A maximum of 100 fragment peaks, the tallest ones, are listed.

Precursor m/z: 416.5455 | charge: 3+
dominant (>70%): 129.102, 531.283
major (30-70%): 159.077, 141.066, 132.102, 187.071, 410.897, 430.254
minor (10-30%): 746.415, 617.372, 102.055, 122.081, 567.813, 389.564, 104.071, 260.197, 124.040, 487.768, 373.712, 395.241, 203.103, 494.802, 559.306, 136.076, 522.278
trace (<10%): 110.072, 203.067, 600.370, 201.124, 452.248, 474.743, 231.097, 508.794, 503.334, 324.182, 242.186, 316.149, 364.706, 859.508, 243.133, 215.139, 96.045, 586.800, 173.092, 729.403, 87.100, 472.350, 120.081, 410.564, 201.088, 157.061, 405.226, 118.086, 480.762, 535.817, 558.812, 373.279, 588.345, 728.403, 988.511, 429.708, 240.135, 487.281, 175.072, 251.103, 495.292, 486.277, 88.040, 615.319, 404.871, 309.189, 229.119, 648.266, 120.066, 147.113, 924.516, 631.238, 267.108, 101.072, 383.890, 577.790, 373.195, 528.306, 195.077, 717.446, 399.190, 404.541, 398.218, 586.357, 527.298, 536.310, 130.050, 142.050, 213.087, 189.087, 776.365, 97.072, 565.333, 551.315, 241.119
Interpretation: GESDLENSRKL
Confidence: very high
Modifications: none
Formula: C50H86N16O21
Calculated mass: 1246.6153 Da
Matched intensity: 41%
Protein: Talin-1 (TLN1, Q9Y490)
Observed mass: 1246.615 Da
Explained peaks: 132.102 = y1 +L, 260.197 = y2 +K, 503.334 = y4 +SR, 617.372 = y5 +N, 309.189 = y5²⁺, 746.415 = y6 +E, 373.712 = y6²⁺, 859.508 = y7 +L, 430.254 = y7²⁺, 487.768 = y8²⁺ +D, 531.283 = y9²⁺ +S, 187.071 = b2 +GE, 242.186 = y2-H2O, 728.403 = y6-H2O, 364.706 = y6-H2O²⁺, 522.278 = y9-H2O²⁺, 586.800 = y10-H2O²⁺, 159.077 = a2, 316.149 = internal-SDL, 486.277 = internal-NSRK, 88.040 = immonium D, 102.055 = immonium E

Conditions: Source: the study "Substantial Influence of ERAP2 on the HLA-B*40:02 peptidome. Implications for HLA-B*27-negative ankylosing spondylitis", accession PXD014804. Taxonomy: Homo sapiens. Sample details: strain: HMy2.C1R transfected with HLA-B*40:02; material: B lymphoblastoid cells; extract: HLA class I-bound peptides (W6/32 immunoaffinity, acid elution). The peptides were not produced by a protease digestion step. MS instrument: Q Exactive | fragmentation: HCD.